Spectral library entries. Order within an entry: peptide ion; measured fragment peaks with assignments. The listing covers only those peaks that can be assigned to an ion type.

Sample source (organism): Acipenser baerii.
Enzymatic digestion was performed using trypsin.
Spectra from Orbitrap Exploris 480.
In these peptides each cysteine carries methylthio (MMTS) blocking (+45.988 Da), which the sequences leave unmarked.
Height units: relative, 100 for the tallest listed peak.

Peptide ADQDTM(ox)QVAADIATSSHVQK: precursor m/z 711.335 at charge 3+
101.071=37 Q immonium
130.086=6 y1-NH3
147.112=10 y1
159.076=16 a2
187.071=26 b2
244.093=17 internal DQ
315.129=9 b3
357.176=4 internal VAAD
377.148=7 internal TM(ox)Q
492.177=12 internal QDTM(ox)
531.201=9 b5
598.331=17 y5
678.241=7 b6
685.364=35 y6
768.399=6 y7-H2O
786.410=77 y7
789.263=4 b7-NH3
806.298=18 b7
839.432=13 y8-H2O
857.448=100 y8
877.373=12 a8
905.367=15 b8
958.400=8 b9-H2O
970.530=23 y9
976.406=17 b9
1085.561=35 y10
1156.594=36 y11
1162.481=12 b11
1227.633=58 y12
1326.706=13 y13
1437.729=7 y14-NH3
Estimated probability: 99%

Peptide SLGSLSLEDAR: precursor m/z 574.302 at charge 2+
171.113=3 internal LG
173.128=88 a2
175.118=16 y1
201.124=26 b2
215.138=8 internal LE-CO
240.134=5 b3-H2O
243.132=8 internal LE
246.156=28 y2
258.143=7 b3
327.167=8 b4-H2O
345.178=6 b4
361.188=6 y3
490.223=8 y4
603.312=10 y5
690.342=54 y6
803.424=19 y7
890.458=16 y8
929.468=10 y9-H2O
947.478=100 y9
Estimated probability: 99%

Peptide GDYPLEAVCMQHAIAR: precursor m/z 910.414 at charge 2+
136.075=73 Y immonium
175.119=23 y1
336.119=15 b3
340.186=43 internal PLE
411.223=22 internal PLEA
433.166=15 b4
567.336=23 y5
695.393=14 y6
826.434=20 y7
975.432=100 y8
1074.500=75 y9
1145.537=94 y10
1274.584=83 y11
1387.661=34 y12
1484.716=34 y13
Estimated probability: 99%

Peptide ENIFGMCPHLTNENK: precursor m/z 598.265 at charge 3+
104.053=18 M immonium
110.071=18 H immonium
120.081=100 F immonium
244.097=61 b2
261.157=24 y2
294.145=31 y5-H2O²⁺
357.177=16 b3
551.247=21 y9²⁺
605.289=25 y5
645.278=29 b11²⁺
718.363=28 y6
855.429=27 y7
952.485=24 y8
Estimated probability: 99%

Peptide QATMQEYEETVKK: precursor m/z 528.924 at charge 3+
104.053=27 M immonium
130.085=34 y1-NH3
136.076=100 Y immonium
147.113=39 y1
275.208=28 y2
284.126=15 b3-NH3
301.151=6 b3
358.204=8 y6-H2O²⁺
414.183=11 b4-H2O
475.329=12 y4
542.243=18 b5-H2O
604.371=20 y5
671.278=26 b6-H2O
733.410=29 y6
896.466=33 y7
1025.526=20 y8
1136.552=48 y9-NH3
1153.588=17 y9
Estimated probability: 99%

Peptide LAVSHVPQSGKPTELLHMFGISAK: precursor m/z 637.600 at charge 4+
110.071=52 H immonium
120.081=30 F immonium
129.102=64 y1-H2O
147.112=35 y1
157.133=38 a2
185.128=39 b2
218.150=8 y2
305.179=17 y3
324.167=47 internal VSH
441.236=9 internal PTEL
475.283=13 y5
498.267=22 internal PQSGK
508.289=14 b5
607.358=39 b6
622.356=31 y6
753.396=41 y7
890.456=39 y8
1003.540=15 y9
1425.755=7 y13-H2O
1443.765=100 y13
1544.839=8 b15
1628.903=7 y15
1657.932=12 b16
1715.917=24 y16
1794.982=10 b17
1941.018=40 y18
2040.095=15 y19
2264.192=19 y21
2363.263=12 y22
Estimated probability: 99%